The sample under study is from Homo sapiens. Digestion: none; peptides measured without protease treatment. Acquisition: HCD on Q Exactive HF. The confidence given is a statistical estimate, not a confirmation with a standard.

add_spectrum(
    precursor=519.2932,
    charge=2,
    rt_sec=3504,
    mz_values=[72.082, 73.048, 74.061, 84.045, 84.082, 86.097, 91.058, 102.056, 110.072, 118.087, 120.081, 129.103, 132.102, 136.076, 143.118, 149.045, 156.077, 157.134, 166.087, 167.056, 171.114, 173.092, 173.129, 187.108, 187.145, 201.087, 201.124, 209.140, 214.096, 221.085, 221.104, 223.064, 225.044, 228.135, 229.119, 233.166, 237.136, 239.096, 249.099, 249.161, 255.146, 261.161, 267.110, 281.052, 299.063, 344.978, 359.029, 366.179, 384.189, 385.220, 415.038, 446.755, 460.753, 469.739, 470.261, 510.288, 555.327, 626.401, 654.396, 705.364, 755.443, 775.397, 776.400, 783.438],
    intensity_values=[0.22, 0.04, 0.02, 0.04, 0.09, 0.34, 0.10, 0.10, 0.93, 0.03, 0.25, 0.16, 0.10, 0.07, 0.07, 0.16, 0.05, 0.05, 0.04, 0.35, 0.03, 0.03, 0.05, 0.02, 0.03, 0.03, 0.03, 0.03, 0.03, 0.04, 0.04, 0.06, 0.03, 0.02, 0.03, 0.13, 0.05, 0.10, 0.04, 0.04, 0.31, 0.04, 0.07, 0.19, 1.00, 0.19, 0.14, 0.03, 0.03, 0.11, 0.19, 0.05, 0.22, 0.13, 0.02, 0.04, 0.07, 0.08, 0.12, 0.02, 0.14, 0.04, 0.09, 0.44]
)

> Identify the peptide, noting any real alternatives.
RLDIGVEHV
Match confidence: 99%
Next best: none close

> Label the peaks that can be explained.
72.082  V immonium
84.045  E-H2O immonium
86.097  L/I immonium
102.056  E immonium
110.072  H immonium
118.087  y(1)+
237.136  y(2)-H2O+
255.146  y(2)+
366.179  y(3)-H2O+
384.189  y(3)+
385.220  b(3)+
460.753  b(8)++
510.288  parent-H2O++
555.327  b(5)+
626.401  a(6)+
654.396  b(6)+
755.443  a(7)+
783.438  b(7)+